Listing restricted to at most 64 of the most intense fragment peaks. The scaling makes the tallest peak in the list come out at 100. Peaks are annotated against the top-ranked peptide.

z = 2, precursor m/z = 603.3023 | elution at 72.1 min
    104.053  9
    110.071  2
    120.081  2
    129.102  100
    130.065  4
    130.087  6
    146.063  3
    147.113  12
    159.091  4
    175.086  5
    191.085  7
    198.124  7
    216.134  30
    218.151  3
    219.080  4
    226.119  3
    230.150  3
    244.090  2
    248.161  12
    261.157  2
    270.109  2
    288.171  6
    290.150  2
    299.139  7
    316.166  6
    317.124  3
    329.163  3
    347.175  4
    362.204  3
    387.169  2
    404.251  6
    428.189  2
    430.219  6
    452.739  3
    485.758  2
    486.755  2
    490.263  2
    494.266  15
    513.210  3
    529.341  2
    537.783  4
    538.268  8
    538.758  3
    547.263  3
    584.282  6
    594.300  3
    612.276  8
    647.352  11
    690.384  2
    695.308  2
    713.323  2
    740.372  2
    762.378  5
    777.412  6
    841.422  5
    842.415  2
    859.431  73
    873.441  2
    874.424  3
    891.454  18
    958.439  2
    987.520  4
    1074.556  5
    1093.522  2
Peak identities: y1+ 147.113, y2+ 248.161, y4+ 404.251, y6+ 647.352, y7+ 762.378, y8+ 859.431, y8++ 430.219, y9+ 987.520, y9++ 494.266, y10+ 1074.556, y10++ 537.783, b2+ 219.080, b3+ 347.175, b9+ 958.439, y1-H2O+ 129.102, y1-NH3+ 130.087, y2-H2O+ 230.150, y8-H2O+ 841.422, y9-NH3++ 485.758, b3-H2O+ 329.163, a2+ 191.085, precursor-H2O++ 594.300, internal SK-H2O 198.124, internal SK 216.134, internal PDG 270.109, internal PDGWG 513.210, internal PDGWGV 612.276, Imm-M 104.053, Imm-W 159.091
Top hit: MSKPDGWGVTK 0.99
Mods: none | Mass error: -0.8 ppm | Species: Homo sapiens | Order taken from the database: G6-W7, G8-V9

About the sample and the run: organism=Homo sapiens. The sample: method: Q Exactive, LC-MS/MS. The spectra were recorded with HCD fragmentation.